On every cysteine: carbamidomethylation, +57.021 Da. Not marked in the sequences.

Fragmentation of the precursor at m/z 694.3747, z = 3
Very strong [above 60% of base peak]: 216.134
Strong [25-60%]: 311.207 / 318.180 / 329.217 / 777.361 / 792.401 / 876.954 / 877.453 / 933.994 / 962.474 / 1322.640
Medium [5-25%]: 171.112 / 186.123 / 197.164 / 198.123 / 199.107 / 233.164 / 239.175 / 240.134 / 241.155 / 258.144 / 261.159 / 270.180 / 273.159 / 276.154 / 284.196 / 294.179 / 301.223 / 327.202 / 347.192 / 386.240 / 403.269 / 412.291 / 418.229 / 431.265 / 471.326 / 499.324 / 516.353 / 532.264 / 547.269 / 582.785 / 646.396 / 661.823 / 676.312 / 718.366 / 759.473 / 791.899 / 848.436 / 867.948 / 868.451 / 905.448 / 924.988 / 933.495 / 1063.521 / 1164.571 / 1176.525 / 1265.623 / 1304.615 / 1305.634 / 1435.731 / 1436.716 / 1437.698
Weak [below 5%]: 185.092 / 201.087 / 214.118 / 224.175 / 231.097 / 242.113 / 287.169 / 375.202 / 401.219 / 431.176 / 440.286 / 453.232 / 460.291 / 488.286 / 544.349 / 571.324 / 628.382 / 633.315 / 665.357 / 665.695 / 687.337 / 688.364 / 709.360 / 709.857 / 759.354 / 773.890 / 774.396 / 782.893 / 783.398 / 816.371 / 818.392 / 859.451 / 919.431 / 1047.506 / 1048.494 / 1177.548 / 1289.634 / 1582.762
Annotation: no assignments
Assignment: not identified
Measured neutral mass: 2080.102 Da

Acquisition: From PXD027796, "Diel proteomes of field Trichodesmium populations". The sample: organism: Trichodesmium; material: colonies of mixed morphology; setting: open ocean surface, subtropical Atlantic; extract: SDS protein extract, tryptic digest. Protein cleavage by trypsin. The experiment used Q Exactive HF as its mass spectrometer.